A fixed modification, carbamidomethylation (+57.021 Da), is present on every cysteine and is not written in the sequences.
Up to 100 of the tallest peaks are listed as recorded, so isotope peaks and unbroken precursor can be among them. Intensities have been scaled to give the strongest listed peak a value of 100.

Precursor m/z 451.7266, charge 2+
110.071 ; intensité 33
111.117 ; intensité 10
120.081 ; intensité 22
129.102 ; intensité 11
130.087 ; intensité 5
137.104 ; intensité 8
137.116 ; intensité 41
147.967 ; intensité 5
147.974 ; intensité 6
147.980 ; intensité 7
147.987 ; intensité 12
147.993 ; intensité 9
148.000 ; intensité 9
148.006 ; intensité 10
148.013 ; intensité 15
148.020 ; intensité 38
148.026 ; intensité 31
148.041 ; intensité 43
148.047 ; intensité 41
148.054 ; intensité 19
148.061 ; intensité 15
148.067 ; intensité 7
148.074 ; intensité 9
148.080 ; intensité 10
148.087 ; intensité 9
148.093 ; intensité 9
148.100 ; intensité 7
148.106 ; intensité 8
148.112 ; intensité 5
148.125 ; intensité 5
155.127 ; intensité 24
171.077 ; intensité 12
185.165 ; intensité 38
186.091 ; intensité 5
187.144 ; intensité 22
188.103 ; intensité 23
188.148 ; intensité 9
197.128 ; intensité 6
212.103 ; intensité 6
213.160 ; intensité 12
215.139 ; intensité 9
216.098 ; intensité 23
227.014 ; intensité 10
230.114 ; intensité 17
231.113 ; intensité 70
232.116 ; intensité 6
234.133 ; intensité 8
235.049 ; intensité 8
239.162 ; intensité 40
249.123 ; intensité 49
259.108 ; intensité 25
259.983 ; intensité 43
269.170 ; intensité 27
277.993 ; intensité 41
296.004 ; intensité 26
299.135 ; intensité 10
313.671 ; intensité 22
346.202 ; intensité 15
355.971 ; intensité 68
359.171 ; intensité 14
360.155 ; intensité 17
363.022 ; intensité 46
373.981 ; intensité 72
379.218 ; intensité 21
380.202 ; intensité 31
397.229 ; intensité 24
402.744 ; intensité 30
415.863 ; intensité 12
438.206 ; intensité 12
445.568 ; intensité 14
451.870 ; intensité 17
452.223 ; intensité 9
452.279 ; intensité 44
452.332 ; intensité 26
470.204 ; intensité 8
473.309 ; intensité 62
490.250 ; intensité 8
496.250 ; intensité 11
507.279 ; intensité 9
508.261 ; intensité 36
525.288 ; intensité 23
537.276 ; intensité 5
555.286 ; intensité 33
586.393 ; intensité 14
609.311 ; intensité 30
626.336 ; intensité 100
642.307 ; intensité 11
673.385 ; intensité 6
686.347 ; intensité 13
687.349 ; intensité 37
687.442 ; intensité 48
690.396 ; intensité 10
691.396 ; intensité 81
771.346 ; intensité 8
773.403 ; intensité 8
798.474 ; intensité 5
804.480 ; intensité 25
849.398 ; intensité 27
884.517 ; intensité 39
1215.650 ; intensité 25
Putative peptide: EFTQQNK(+8.01) (prob. 99%)
Mods: a heavy SILAC label on K7
Chemical formula: C32[13C]6H59N9[15N]2O14
Intensity explained: 23%
Bonds covered: 6 of 6
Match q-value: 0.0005
Species: Homo sapiens
Observed mass: 901.439 Da
Order not fixed by the main ion series: none
Peak labels: 120.081 [immonium F], 137.116 [y1-H2O], 155.127 [y1], 249.123 [a2], 259.108 [b2-H2O], 269.170 [y2], 313.671 [y5^2], 360.155 [b3-H2O], 379.218 [y3-H2O], 380.202 [y3-NH3], 397.229 [y3], 507.279 [y4-H2O], 508.261 [y4-NH3], 525.288 [y4], 609.311 [y5-NH3], 626.336 [y5], 773.403 [y6]

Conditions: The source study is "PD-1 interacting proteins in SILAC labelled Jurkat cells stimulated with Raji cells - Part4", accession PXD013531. The sample was taken from Homo sapiens. Recorded for this sample: strain: Jurkat T cells with heavy-labelled Raji B cells; material: PD-1-OST affinity-purified complexes from cell lysate; extract: Strep-Tactin affinity purification. The enzyme used for digestion was trypsin. The data come from Orbitrap Fusion Lumos. These are deconvoluted peaks, so an ion of higher charge, the precursor included, can appear at its 1+ m/z.